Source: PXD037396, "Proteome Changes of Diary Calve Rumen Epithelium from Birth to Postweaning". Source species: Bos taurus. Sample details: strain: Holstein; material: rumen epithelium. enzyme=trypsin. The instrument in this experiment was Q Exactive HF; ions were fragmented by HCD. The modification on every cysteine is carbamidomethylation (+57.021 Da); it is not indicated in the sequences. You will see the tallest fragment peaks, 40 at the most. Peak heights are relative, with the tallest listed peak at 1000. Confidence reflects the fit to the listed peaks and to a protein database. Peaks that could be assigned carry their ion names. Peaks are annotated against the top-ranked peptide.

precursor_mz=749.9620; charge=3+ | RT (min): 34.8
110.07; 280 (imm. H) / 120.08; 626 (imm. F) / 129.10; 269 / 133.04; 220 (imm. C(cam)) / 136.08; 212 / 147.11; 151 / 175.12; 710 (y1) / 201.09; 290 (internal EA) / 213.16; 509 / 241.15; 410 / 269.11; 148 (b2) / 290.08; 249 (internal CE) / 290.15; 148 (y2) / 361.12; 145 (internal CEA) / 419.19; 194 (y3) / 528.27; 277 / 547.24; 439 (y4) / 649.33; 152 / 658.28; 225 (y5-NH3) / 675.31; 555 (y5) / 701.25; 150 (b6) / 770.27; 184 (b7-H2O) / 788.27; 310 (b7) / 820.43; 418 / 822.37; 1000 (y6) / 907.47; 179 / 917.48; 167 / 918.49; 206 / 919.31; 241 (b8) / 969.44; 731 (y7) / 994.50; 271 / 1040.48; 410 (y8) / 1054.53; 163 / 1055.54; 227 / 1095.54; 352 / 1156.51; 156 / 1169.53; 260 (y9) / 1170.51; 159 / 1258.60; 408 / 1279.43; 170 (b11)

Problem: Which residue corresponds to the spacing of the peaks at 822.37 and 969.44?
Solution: The interval measures 147.07 and matches phenylalanine (F), residue mass 147.07.

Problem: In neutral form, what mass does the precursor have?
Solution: Using (m/z − 1.00728) × 3, the mass is 2246.864 Da.

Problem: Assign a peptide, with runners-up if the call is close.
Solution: MHGNTCSMCEAFFQQEDR
ID confidence: 99%
Not ruled out: -

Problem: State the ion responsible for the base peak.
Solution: You are looking at y6 at m/z 822.37, which corresponds to the last 6 residues (FQQEDR), charge 1+.

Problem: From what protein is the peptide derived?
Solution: SPINK5 protein (SPINK5, A6QQG1), residues 400 to 417.

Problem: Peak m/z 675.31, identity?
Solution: m/z 675.31 is y5: the last 5 residues (QQEDR), charge 1+.

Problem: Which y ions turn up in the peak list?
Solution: y1, y2, y3, y4, y5, y6, y7, y8 and y9.